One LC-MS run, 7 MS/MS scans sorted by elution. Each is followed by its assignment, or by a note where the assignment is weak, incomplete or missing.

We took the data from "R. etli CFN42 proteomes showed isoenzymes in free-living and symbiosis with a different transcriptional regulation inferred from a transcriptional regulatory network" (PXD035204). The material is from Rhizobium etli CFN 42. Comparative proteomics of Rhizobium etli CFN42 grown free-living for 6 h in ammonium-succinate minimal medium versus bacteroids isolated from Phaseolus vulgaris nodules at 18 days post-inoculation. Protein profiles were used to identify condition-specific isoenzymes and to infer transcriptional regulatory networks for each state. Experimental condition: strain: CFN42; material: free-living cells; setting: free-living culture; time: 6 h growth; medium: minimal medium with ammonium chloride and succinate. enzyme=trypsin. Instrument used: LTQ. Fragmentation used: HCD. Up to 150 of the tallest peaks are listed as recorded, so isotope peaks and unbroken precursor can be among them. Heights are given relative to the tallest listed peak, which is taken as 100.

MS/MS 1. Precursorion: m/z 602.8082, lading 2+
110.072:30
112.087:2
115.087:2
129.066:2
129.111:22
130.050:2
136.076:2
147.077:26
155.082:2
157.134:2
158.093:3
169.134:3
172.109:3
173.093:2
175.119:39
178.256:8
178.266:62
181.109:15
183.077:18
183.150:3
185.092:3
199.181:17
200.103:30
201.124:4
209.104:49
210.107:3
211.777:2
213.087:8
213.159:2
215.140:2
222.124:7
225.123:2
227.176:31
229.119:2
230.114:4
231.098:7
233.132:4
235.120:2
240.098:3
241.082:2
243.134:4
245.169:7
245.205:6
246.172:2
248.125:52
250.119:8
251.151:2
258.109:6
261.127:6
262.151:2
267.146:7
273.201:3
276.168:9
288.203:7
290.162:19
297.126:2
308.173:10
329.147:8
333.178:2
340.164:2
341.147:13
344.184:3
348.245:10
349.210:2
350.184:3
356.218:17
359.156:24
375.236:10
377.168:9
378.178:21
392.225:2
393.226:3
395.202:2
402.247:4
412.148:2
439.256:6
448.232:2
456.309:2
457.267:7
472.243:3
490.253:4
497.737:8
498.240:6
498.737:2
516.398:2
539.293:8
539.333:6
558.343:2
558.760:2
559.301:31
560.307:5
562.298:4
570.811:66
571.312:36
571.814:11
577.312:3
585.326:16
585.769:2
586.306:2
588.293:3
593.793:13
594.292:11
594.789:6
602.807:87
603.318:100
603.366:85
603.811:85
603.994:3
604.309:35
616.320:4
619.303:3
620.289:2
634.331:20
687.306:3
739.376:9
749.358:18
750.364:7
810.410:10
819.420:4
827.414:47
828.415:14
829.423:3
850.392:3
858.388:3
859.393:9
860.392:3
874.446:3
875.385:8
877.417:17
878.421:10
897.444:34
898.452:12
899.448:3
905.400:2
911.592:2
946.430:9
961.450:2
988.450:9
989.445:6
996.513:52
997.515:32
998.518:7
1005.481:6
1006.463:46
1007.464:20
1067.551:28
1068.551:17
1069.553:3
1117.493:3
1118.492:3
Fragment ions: [(110.072, "immonium H"), (112.087, "immonium R-NH3"), (136.076, "immonium Y"), (158.093, "y1-NH3"), (175.119, "y1"), (181.109, "a2"), (209.104, "b2"), (210.107, "b2 isotope"), (290.162, "b3-H2O"), (308.173, "b3"), (395.202, "b4"), (448.232, "b5-H2O"), (602.807, "prec++"), (634.331, "y5-H2O"), (739.376, "y6"), (810.410, "y7"), (897.444, "y8"), (898.452, "y8 isotope"), (899.448, "y8 2nd isotope"), (996.513, "y9"), (997.515, "y9 isotope"), (998.518, "y9 2nd isotope"), (1067.551, "y10"), (1068.551, "y10 isotope"), (1069.553, "y10 2nd isotope")]
Best match: HAVSASSLYNR
Assignment confidence: 0.99
Alternative assignments: -

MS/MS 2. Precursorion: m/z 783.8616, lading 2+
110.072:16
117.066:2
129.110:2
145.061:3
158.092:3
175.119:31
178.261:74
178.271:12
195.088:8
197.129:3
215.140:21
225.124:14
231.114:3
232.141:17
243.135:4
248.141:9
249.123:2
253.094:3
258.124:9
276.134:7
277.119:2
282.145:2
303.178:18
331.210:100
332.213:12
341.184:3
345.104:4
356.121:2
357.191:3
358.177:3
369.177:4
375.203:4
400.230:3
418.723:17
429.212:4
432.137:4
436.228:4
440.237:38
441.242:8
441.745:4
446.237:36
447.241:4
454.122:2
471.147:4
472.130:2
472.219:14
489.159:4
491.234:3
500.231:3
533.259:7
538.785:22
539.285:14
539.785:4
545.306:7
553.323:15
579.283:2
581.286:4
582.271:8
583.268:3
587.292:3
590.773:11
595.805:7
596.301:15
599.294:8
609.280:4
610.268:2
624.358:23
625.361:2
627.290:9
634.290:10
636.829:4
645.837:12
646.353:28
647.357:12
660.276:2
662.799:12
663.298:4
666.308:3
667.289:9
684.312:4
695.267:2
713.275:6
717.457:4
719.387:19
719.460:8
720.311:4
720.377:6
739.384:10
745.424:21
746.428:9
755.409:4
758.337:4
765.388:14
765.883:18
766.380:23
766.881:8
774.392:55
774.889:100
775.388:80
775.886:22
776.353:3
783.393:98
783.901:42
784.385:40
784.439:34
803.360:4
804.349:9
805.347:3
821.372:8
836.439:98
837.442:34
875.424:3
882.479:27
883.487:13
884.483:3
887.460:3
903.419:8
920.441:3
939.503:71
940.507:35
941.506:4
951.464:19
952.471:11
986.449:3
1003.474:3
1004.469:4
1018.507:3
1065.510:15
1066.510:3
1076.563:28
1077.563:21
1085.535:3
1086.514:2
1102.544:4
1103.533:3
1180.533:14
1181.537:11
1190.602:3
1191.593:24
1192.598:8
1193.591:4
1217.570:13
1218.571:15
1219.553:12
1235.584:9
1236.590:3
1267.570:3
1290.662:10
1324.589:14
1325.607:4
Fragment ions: [(110.072, "immonium H"), (158.092, "y1-NH3"), (175.119, "y1"), (215.140, "a2"), (225.124, "b2-H2O"), (232.141, "y2"), (243.135, "b2"), (282.145, "b3-H2O"), (303.178, "y3"), (345.104, "int. N[Deamidated]ND"), (369.177, "b4-H2O"), (418.723, "y8++"), (432.137, "int. SN[Deamidated]ND"), (440.237, "y4"), (441.242, "y4 isotope"), (533.259, "y10++"), (553.323, "y5"), (590.773, "y11++"), (624.358, "y6"), (625.361, "y6 isotope"), (634.290, "y12++"), (662.799, "y13++"), (663.298, "y13++ isotope"), (713.275, "b7-H2O"), (739.384, "y7"), (836.439, "y8"), (837.442, "y8 isotope"), (951.464, "y9"), (952.471, "y9 isotope"), (1065.510, "y10"), (1066.510, "y10 isotope"), (1180.533, "y11"), (1181.537, "y11 isotope"), (1267.570, "y12"), (1324.589, "y13")]
Best match: ELGSN[Deamidated]NDPDAIHAGR
Assignment confidence: 0.99
Alternative assignments: -

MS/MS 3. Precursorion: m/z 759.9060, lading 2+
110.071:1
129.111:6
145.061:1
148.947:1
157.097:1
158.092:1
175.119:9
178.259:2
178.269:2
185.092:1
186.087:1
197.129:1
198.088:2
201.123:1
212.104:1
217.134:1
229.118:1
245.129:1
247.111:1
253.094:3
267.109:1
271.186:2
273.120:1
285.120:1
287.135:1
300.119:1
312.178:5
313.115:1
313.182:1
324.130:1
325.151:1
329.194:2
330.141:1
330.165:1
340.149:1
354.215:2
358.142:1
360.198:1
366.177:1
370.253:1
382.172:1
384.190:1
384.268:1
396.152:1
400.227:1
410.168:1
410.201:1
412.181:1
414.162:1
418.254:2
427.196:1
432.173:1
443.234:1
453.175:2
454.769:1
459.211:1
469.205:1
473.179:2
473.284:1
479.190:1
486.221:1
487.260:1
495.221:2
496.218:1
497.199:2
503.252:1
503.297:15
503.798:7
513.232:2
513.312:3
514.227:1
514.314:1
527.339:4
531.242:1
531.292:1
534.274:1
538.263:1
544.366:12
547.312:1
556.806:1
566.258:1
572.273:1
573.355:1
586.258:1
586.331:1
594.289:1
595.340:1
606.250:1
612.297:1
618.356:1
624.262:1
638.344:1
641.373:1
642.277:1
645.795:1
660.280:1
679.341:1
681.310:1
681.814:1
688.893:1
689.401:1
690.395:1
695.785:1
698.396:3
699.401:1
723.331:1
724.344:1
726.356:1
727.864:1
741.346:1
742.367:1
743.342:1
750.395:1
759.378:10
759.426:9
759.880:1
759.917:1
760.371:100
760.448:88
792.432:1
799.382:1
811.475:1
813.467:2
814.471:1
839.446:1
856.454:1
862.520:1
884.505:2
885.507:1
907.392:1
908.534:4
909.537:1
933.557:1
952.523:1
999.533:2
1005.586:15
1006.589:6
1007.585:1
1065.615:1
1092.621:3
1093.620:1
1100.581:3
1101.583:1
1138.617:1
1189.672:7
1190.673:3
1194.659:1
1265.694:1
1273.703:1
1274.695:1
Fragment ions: [(145.061, "b2"), (158.092, "y1-NH3"), (175.119, "y1"), (198.088, "b3-H2O"), (273.120, "int. SAN"), (313.115, "b4-NH3"), (330.141, "b4"), (360.198, "y3"), (410.168, "b5-NH3"), (427.196, "b5"), (454.769, "y9++"), (473.284, "y4"), (497.199, "b6-NH3"), (503.297, "y10++"), (503.798, "y10++ isotope"), (514.227, "b6"), (586.331, "y12-H2O++"), (595.340, "y12++"), (641.373, "y6"), (698.396, "y7"), (699.401, "y7 isotope"), (811.475, "y8"), (908.534, "y9"), (909.537, "y9 isotope"), (1005.586, "y10"), (1006.589, "y10 isotope"), (1007.585, "y10 2nd isotope"), (1092.621, "y11"), (1093.620, "y11 isotope"), (1189.672, "y12"), (1190.673, "y12 isotope")]
Best match: GSANPSPPIGPALGQR
Assignment confidence: 0.99
Alternative assignments: -

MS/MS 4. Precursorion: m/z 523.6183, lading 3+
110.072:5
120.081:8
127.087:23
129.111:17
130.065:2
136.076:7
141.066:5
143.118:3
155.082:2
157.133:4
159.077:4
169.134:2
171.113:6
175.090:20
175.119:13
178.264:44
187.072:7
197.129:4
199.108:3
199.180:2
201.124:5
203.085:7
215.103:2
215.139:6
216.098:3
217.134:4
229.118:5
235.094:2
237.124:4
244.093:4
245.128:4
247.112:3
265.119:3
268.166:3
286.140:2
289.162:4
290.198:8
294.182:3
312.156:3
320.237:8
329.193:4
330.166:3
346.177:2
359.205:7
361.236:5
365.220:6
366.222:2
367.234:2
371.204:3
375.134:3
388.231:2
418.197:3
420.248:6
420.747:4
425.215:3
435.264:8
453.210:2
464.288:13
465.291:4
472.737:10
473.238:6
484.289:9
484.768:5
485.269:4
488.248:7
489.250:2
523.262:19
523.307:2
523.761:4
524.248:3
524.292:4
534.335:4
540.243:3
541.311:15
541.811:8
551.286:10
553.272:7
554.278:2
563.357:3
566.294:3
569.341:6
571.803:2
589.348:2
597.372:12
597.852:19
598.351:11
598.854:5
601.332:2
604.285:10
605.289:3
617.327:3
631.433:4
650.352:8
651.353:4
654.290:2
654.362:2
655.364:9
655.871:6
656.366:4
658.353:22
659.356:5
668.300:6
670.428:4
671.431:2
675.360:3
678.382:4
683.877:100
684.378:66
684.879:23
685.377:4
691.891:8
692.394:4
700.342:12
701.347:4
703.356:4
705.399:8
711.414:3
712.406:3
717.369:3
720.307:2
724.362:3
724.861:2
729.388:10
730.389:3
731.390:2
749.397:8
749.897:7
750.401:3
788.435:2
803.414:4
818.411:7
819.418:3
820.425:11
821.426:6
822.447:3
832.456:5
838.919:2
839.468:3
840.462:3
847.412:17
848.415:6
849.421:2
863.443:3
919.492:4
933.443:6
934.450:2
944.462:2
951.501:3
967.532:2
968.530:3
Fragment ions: [(120.081, "b2-NH3++"), (175.119, "y1"), (245.128, "y2-NH3"), (359.205, "y3"), (371.204, "b3"), (484.289, "b4"), (484.768, "b9++"), (485.269, "b9++ isotope"), (488.248, "y4"), (489.250, "y4 isotope"), (541.311, "b10++"), (541.811, "b10++ isotope"), (597.372, "b5"), (601.332, "y5"), (654.362, "b12++"), (658.353, "y6"), (659.356, "y6 isotope"), (712.406, "b6"), (729.388, "y7"), (730.389, "y7 isotope"), (731.390, "y7 2nd isotope"), (822.447, "b7-H2O"), (840.462, "b7"), (951.501, "b9-NH3"), (968.530, "b9")]
Best match: RVDLLN[Deamidated]QAGIEPSR
Assignment confidence: 0.55
Alternative assignments: RVDLLNQ[Deamidated]AGIEPSR (0.40)
Positional isomers that this scan does not fully resolve.

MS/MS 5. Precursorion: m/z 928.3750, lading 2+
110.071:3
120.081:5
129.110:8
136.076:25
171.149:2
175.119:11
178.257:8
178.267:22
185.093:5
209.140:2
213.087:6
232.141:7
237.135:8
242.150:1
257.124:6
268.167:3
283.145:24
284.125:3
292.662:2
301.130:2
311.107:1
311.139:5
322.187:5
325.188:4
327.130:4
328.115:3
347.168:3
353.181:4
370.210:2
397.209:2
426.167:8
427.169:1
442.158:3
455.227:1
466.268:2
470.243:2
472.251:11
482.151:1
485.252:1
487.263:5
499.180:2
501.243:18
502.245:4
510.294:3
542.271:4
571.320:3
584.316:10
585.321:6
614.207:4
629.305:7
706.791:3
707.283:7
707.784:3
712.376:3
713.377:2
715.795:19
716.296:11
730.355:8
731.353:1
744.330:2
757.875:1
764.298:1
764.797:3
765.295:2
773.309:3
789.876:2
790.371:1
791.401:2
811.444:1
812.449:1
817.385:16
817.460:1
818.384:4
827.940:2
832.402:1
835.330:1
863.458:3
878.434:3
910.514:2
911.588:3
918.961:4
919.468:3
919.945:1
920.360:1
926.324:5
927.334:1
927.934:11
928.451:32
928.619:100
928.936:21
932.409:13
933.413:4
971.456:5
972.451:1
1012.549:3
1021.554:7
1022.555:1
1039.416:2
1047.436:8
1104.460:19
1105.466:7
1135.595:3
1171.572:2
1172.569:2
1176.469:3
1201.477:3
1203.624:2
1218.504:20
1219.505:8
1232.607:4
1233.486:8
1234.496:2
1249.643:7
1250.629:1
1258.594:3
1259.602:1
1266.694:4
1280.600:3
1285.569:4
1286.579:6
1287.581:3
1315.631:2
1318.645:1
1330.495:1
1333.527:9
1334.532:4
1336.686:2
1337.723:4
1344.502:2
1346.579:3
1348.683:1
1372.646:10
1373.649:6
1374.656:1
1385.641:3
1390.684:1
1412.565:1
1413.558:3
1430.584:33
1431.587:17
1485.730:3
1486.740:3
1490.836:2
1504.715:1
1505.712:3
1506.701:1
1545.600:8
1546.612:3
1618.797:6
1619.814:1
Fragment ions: [(120.081, "immonium F"), (136.076, "immonium Y"), (175.119, "y1"), (185.093, "int. DP-CO"), (213.087, "int. DP"), (283.145, "a2"), (311.139, "b2"), (322.187, "y2"), (327.130, "int. PDN"), (328.115, "int. DPD"), (426.167, "b3"), (427.169, "b3 isotope"), (442.158, "int. DPDN"), (485.252, "y3"), (499.180, "int. PDNGD"), (542.271, "y4"), (614.207, "int. PDNGDD"), (629.305, "y5"), (706.791, "y13-H2O++"), (707.283, "y13-NH3++"), (707.784, "y13-NH3++ isotope"), (715.795, "y13++"), (716.296, "y13++ isotope"), (730.355, "y6"), (731.353, "y6 isotope"), (764.298, "y14-H2O++"), (764.797, "y14-NH3++"), (765.295, "y14-NH3++ isotope"), (773.309, "y14++"), (817.385, "y7"), (818.384, "y7 isotope"), (932.409, "y8"), (933.413, "y8 isotope"), (1047.436, "y9"), (1104.460, "y10"), (1105.466, "y10 isotope"), (1201.477, "y11-NH3"), (1218.504, "y11"), (1219.505, "y11 isotope"), (1333.527, "y12"), (1334.532, "y12 isotope"), (1412.565, "y13-H2O"), (1413.558, "y13-NH3"), (1430.584, "y13"), (1431.587, "y13 isotope"), (1545.600, "y14"), (1546.612, "y14 isotope")]
Best match: YFDPDNGDDSTSGYFR
Assignment confidence: 0.99
Alternative assignments: -

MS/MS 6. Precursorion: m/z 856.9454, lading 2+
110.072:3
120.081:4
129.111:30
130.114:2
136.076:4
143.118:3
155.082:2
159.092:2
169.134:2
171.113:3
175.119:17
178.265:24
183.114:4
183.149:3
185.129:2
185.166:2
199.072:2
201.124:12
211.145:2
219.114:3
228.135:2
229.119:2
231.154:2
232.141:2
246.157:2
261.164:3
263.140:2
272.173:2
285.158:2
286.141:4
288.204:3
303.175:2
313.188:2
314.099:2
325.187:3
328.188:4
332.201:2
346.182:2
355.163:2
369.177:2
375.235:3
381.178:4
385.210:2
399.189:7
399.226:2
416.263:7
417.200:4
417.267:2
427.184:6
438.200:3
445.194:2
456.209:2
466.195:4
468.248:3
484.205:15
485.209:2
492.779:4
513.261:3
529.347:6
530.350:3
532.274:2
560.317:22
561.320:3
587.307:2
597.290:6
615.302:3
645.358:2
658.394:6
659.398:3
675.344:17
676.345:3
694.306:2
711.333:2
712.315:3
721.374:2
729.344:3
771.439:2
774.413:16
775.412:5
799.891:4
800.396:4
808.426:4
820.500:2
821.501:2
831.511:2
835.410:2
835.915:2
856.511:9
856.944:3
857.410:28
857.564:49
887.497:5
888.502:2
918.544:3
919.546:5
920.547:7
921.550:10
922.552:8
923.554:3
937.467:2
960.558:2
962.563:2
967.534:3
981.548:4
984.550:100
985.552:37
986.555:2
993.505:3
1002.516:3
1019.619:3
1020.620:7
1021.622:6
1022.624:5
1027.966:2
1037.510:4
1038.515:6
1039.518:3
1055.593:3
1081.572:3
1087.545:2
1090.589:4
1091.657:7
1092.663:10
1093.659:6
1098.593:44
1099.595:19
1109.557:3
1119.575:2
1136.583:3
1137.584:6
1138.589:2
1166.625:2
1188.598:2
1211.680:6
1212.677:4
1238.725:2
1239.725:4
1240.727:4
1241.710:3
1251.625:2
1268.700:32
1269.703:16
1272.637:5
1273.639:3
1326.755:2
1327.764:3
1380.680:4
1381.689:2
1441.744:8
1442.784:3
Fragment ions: [(143.118, "int. LG-CO"), (171.113, "int. LG"), (175.119, "y1"), (183.114, "int. SL-H2O"), (183.149, "int. PI-CO"), (199.072, "b2-H2O"), (201.124, "int. SL"), (211.145, "int. PI"), (228.135, "int. LN"), (229.119, "int. N[Deamidated]L"), (285.158, "int. GLN"), (286.141, "int. N[Deamidated]LG"), (288.204, "y2"), (314.099, "b3-H2O"), (325.187, "int. LNP"), (328.188, "int. IVD"), (375.235, "y3"), (385.210, "int. IVDG"), (399.226, "int. N[Deamidated]LGL"), (417.200, "a4"), (427.184, "b4-H2O"), (445.194, "b4"), (484.205, "b5-H2O"), (485.209, "b5-H2O isotope"), (492.779, "y9++"), (560.317, "y5"), (561.320, "y5 isotope"), (587.307, "a6"), (597.290, "b6-H2O"), (615.302, "b6"), (675.344, "y6"), (676.345, "y6 isotope"), (711.333, "b7-H2O"), (712.315, "b7-NH3"), (729.344, "b7"), (774.413, "y7"), (775.412, "y7 isotope"), (856.944, "prec++"), (887.497, "y8"), (888.502, "y8 isotope"), (984.550, "y9"), (985.552, "y9 isotope"), (986.555, "y9 2nd isotope"), (1081.572, "y10-NH3"), (1098.593, "y10"), (1099.595, "y10 isotope"), (1211.680, "y11"), (1212.677, "y11 isotope"), (1268.700, "y12"), (1269.703, "y12 isotope")]
Best match: ESN[Deamidated]LGLNPIVDGQSLR
Assignment confidence: 0.98
Alternative assignments: -

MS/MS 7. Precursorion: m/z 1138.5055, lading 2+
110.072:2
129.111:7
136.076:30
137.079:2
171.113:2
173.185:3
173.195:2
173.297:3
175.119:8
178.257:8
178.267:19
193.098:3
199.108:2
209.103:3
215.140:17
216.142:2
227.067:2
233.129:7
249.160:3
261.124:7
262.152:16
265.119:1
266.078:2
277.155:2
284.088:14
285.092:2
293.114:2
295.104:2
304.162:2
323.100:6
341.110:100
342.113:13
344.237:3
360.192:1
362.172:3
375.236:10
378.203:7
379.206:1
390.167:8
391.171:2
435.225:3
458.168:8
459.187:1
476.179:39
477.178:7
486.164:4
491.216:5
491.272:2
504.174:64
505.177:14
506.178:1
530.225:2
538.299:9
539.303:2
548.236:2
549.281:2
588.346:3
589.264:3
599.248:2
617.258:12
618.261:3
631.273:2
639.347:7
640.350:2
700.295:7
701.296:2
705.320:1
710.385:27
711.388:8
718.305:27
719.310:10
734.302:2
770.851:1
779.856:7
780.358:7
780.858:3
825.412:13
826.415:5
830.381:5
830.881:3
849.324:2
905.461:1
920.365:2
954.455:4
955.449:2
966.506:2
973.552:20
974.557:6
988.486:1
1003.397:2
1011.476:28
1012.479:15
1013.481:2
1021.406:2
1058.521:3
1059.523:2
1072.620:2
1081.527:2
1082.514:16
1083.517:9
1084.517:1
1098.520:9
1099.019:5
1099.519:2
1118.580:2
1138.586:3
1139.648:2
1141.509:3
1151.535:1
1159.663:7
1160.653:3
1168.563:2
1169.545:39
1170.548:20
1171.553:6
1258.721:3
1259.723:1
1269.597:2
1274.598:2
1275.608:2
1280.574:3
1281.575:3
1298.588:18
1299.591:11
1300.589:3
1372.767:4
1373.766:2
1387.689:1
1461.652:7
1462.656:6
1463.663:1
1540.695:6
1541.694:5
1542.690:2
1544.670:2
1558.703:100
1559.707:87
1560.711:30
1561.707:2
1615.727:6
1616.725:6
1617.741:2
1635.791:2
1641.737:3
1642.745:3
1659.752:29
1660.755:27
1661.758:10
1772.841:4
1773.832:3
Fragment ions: [(136.076, "immonium Y"), (137.079, "immonium Y isotope"), (171.113, "int. TP-CO"), (175.119, "y1"), (199.108, "int. TP"), (215.140, "int. IT"), (216.142, "int. IT isotope"), (227.067, "b2"), (233.129, "int. PY-CO"), (249.160, "int. YI-CO"), (261.124, "int. PY"), (262.152, "y2"), (265.119, "int. TY"), (266.078, "b3-H2O"), (277.155, "int. YI"), (284.088, "b3"), (285.092, "b3 isotope"), (293.114, "int. YE"), (323.100, "b4-H2O"), (341.110, "b4"), (342.113, "b4 isotope"), (360.192, "int. YIT-H2O"), (362.172, "int. TPY"), (375.236, "y3"), (378.203, "int. YIT"), (379.206, "int. YIT isotope"), (390.167, "int. PYE"), (391.171, "int. PYE isotope"), (435.225, "int. GYIT"), (476.179, "a5"), (477.178, "a5 isotope"), (486.164, "b5-H2O"), (491.216, "int. TPYE"), (504.174, "b5"), (505.177, "b5 isotope"), (506.178, "b5 2nd isotope"), (538.299, "y4"), (539.303, "y4 isotope"), (548.236, "int. PYESA"), (589.264, "a6"), (599.248, "b6-H2O"), (617.258, "b6"), (618.261, "b6 isotope"), (639.347, "y5"), (640.350, "y5 isotope"), (700.295, "b7-H2O"), (701.296, "b7-H2O isotope"), (710.385, "y6"), (711.388, "y6 isotope"), (718.305, "b7"), (719.310, "b7 isotope"), (770.851, "y14-H2O++"), (779.856, "y14++"), (780.358, "y14++ isotope"), (780.858, "y14++ 2nd isotope"), (825.412, "y7"), (826.415, "y7 isotope"), (830.381, "y15++"), (830.881, "y15++ isotope"), (954.455, "y8"), (1011.476, "y9"), (1012.479, "y9 isotope"), (1013.481, "y9 2nd isotope"), (1082.514, "y10"), (1083.517, "y10 isotope"), (1084.517, "y10 2nd isotope"), (1151.535, "y11-H2O"), (1169.545, "y11"), (1170.548, "y11 isotope"), (1171.553, "y11 2nd isotope"), (1280.574, "y12-H2O"), (1281.575, "y12-H2O isotope"), (1298.588, "y12"), (1299.591, "y12 isotope"), (1300.589, "y12 2nd isotope"), (1461.652, "y13"), (1462.656, "y13 isotope"), (1463.663, "y13 2nd isotope"), (1540.695, "y14-H2O"), (1541.694, "y14-H2O isotope"), (1542.690, "y14-H2O 2nd isotope"), (1558.703, "y14"), (1559.707, "y14 isotope"), (1560.711, "y14 2nd isotope"), (1561.707, "y14 3rd isotope"), (1641.737, "y15-H2O"), (1642.745, "y15-H2O isotope"), (1659.752, "y15"), (1660.755, "y15 isotope"), (1661.758, "y15 2nd isotope"), (1772.841, "y16"), (1773.832, "y16 isotope")]
Best match: EN[Ammonia-loss]GGYITPYESAGEDATYISR
Assignment confidence: 0.70
Alternative assignments: -